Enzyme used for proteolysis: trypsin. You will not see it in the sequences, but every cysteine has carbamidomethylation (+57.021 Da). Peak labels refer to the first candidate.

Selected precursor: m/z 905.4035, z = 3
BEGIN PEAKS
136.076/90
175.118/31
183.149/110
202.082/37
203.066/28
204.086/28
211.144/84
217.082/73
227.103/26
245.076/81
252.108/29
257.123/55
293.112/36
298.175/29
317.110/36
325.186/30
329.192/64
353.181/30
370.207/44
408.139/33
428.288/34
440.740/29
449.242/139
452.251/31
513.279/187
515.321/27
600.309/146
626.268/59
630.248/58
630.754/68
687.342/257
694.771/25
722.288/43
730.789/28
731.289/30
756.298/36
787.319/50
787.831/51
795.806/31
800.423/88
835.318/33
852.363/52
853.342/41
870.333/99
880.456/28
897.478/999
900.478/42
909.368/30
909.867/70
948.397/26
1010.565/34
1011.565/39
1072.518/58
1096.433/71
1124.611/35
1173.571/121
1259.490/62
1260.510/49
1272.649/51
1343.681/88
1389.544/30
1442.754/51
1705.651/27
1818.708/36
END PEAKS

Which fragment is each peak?
175.12 y1, 329.19 y3, 513.28 y5, 600.31 y6, 687.34 y7, 800.42 y8, 897.48 y9, 449.24 y9^2+, 1010.57 y10, 1124.61 y11, 245.08 b2, 756.30 b6, 870.33 b7, 1096.43 b9, 1259.49 b10, 630.25 b10^2+, 694.77 b11^2+, 795.81 b13^2+, 909.37 b15^2+, 880.46 y9-17, 217.08 a2, 183.15 LP-28 internal, 202.08 SN internal, 203.07 DS internal, 211.14 LP internal, 227.10 EP internal, 252.11 NH internal, 293.11 EY internal, 298.18 PLS internal, 317.11 DSN internal, 325.19 NLP internal, 408.14 YED internal, 626.27 PYNHN internal, 136.08 imm. Y, 630.75 b10^2+ iso1, 1011.57 y10 iso1

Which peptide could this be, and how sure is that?
DEPYNHNPEYEDSNLPLSSPSPGR
Estimated probability: 99%
Not ruled out: none found

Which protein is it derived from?
Epidermal growth factor receptor kinase substrate 8-like protein 3 (Eps8l3, Q91WL0), residues 434 to 457.